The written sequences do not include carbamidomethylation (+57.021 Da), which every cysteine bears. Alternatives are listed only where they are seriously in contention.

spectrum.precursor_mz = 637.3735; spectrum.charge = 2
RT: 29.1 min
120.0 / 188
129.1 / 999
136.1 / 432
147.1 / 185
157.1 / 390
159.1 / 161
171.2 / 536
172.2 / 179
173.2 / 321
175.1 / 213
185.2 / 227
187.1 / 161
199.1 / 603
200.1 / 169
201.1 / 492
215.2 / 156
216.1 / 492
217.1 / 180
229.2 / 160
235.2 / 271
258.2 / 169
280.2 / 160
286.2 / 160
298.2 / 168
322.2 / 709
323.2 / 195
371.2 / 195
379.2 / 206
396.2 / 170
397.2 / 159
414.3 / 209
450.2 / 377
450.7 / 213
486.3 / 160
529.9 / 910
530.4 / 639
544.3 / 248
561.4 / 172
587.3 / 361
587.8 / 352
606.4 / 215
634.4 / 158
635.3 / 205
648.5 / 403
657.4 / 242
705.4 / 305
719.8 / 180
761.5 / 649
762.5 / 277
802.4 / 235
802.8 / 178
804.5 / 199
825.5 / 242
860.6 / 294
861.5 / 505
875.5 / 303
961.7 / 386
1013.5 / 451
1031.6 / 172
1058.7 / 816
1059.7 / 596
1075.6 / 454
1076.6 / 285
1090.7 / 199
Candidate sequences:
- TNPTVISLTLSK: 99%
Precursor mass error: +2.8 ppm
Share of listed intensity explained: 36%
Cleavages seen: 7 of 11
Precursor neutral mass: 1272.732 Da
Residues the ladder does not order: T1-N2, L8-S11
Interpreted peaks: 147.1 y1 +K, 561.4 y5, 648.5 y6 +S, 761.5 y7 +I, 860.6 y8 +V, 961.7 y9 +T, 1058.7 y10 +P, 529.9 y10++, 216.1 b2 +TN, 414.3 b4 +PT, 129.1 y1-H2O, 544.3 y5-NH3, 199.1 b2-NH3, 396.2 b4-H2O, 762.5 y7 iso1, 1059.7 y10 iso1

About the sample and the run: Organism(s): Nitrosopumilus maritimus SCM1. Recorded for this sample: strain: SCM1; material: whole cells; medium: trace metal clean medium with 1 mM ammonia. The digestion used trypsin. Measurements were performed with Orbitrap Fusion as the instrument. Fragment tolerance: 0.5 m/z.